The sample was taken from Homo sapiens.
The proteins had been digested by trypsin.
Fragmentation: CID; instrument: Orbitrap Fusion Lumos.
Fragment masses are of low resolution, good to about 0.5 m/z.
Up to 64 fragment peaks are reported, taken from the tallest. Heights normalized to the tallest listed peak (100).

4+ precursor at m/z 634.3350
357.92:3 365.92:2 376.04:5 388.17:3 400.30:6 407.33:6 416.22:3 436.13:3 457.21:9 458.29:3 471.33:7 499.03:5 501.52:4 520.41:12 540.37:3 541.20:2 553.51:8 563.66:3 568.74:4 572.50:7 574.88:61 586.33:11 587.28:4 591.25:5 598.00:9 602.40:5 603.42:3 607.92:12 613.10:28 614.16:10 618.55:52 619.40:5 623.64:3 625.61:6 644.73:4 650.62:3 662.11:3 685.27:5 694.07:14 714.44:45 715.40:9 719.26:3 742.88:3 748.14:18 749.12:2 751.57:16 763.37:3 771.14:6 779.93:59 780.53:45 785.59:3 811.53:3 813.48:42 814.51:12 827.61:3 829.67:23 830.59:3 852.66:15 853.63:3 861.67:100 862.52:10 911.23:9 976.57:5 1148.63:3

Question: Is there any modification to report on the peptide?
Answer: Yes. Modification entry: a TMT 6/10/11-plex tag on the N-terminus, oxidation on M12 and a TMT 6/10/11-plex tag on K18.

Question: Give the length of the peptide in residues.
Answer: It contains 18 residues.

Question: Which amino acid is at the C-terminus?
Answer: The residue is lysine (K).

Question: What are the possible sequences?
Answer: (tmt)-AVADQVYGDQDM(ox)HEVVRK(tmt), probability 0.99

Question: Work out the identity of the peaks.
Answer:
861.67 y12^2
574.88 b9^2 or y12^3
779.93 y11^2
714.44 b5
813.48 b6
829.67 b13-18^2
751.57 y10^2
852.66 y12-18^2
694.07 y9^2
814.51 b6+i
607.92 y13^3
520.41 y11^3
586.33 b4
715.40 b5+i
911.23 y13^2
471.33 b3
400.30 b2
976.57 b7
587.28 b4+i
1148.63 b9

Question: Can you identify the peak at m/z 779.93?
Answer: What appears at m/z 779.93 is y11^2, namely the last 11 residues (GDQDMHEVVRK), charge 2+.

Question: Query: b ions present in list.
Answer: b2, b3, b4, b5, b6, b7 and b9.

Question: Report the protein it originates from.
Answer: OTU domain-containing protein 5 (OTUD5, Q96G74), residues 228 to 245.

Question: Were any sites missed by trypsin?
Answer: Missed after R17; count 1.